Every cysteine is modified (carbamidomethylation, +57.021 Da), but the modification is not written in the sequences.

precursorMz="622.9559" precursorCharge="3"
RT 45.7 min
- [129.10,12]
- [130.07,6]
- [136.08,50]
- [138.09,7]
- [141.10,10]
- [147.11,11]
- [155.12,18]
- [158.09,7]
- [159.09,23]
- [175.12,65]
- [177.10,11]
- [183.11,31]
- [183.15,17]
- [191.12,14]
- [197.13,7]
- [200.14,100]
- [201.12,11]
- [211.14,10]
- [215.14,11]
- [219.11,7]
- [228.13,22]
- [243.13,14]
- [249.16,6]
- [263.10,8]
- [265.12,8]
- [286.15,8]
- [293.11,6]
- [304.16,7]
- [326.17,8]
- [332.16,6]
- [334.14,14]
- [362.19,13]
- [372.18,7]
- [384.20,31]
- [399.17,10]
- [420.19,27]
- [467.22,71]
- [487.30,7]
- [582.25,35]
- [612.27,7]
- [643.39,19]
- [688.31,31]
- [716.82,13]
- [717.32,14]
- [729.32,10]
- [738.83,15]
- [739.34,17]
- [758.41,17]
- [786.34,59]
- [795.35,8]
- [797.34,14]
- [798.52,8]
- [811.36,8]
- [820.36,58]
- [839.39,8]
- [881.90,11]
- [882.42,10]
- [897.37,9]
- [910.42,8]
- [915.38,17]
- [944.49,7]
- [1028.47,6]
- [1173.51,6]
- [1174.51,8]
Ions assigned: 175.12: y1, 304.16: y2, 467.22: y3, 582.25: y4, 729.32: y5, 786.34: y6, 915.38: y7, 1028.47: y8, 688.31: y11++, 738.83: y12++, 820.36: y13++, 228.13: b2, 839.39: b7, 158.09: y1-NH3, 286.15: y2-H2O, 897.37: y7-H2O, 811.36: y13-H2O++, 200.14: a2, 183.15: PL-CO internal, 211.14: PL internal, 215.14: LE-CO internal, 243.13: LE internal, 263.10: FD internal, 265.12: YT internal, 293.11: YE internal, 334.14: EGF internal, 136.08: Imm-Y, 739.34: y12++ M+1
ID: NLYTPLDLEGFDYER, carrying a sodium ion in place of a proton (+21.982 Da) at an undetermined site (90%)
Source protein: Methylmalonyl-CoA mutase (Dia5BBH33_14380, A0A8D4UV13); Position in protein: 34-48

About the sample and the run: Cleaved with trypsin. Instrument: Q Exactive, HCD.